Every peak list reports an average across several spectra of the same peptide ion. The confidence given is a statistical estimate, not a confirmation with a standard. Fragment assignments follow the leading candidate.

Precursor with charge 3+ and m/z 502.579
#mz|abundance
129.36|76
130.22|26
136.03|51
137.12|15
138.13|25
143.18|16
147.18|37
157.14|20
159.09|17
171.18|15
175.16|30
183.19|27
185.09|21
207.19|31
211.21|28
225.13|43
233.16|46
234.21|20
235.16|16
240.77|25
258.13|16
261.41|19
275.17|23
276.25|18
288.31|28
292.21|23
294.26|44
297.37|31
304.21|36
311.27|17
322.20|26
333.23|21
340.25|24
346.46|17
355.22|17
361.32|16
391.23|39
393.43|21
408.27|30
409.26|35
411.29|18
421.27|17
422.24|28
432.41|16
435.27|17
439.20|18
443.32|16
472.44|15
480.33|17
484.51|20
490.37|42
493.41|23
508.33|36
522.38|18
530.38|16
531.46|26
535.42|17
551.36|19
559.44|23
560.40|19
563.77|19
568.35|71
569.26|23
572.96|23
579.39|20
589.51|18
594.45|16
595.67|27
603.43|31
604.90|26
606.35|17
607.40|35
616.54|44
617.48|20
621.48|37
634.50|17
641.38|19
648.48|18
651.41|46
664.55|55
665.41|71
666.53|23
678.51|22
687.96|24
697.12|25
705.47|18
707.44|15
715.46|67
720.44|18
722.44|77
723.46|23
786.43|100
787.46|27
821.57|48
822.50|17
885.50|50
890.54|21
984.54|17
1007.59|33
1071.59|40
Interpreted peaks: 147.18 -> y1 +K, 294.26 -> y2 +F, 408.27 -> y3 +N, 568.35 -> y4 +C(cam), 715.46 -> y5 +M(ox), 786.43 -> y6 +A, 885.50 -> y7 +V, 443.32 -> y7++, 984.54 -> y8 +V, 1071.59 -> y9 +S, 604.90 -> y10++ +H, 648.48 -> y11++ +S, 697.12 -> y12++ +P, 211.21 -> b2 +LP, 435.27 -> b4 +SH, 522.38 -> b5 +S, 621.48 -> b6 +V, 311.27 -> b6++, 720.44 -> b7 +V, 183.19 -> a2, 569.26 -> y4 13C, 787.46 -> y6 13C
Top candidate: LPSHSVVAM(ox)C(cam)NFK - very strong
Modified residues: oxidation on M9 and carbamidomethylation on C10; Elemental formula: C65H104N18O19S2; Monoisotopic mass: 1504.7167 Da; Share of listed intensity explained: 27%; Bonds covered: 12 of 12; Order not shown by the fragments: none

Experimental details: The sample analysed here came from Zea mays. Fragmentation technique: HCD. Fragment masses are of low resolution, good to about 0.5 m/z.